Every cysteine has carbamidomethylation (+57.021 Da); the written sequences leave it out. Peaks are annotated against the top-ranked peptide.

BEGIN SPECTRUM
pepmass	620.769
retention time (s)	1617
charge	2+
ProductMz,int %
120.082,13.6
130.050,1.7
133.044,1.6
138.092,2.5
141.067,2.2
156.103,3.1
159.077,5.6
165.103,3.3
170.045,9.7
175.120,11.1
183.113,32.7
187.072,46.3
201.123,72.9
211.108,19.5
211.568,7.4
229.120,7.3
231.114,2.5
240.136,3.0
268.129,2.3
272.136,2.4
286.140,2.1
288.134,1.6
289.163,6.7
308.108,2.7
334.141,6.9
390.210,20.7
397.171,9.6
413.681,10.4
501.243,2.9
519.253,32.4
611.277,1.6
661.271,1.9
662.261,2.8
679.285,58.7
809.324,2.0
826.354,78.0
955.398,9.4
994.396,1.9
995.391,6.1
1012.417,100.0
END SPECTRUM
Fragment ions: y1 at 175.120; y2 at 289.163; y3 at 390.210; y4 at 519.253; y5 at 679.285; y6 at 826.354; y6++ at 413.681; y7 at 955.398; y8 at 1012.417; b2 at 229.120; b3 at 286.140; y2-NH3 at 272.136; y4-H2O at 501.243; y5-H2O at 661.271; y5-NH3 at 662.261; y6-NH3 at 809.324; y8-NH3 at 995.391; b2-H2O at 211.108; b3-H2O at 268.129; b4-H2O at 397.171; a2 at 201.123; internal GE-CO at 159.077; internal GE at 187.072; internal FC at 308.108; internal GEF at 334.141; immonium F at 120.082; immonium C(cam) at 133.044
Interpretation: EVGEFCETNR
Confidence: 0.99
Competing matches: none close
PTMs: only the fixed ones; Share of listed intensity explained: 88%; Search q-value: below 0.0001; Protein match: 3-methylmercaptopropionyl-CoA dehydrogenase (BruAb2_0437, Q578S3); Protein positions: 470-479; Organism: Brucella abortus

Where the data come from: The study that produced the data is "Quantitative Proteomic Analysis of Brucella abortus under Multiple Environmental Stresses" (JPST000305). Species: Brucella abortus. The protease used was trypsin. Mass spectrometer: Q Exactive.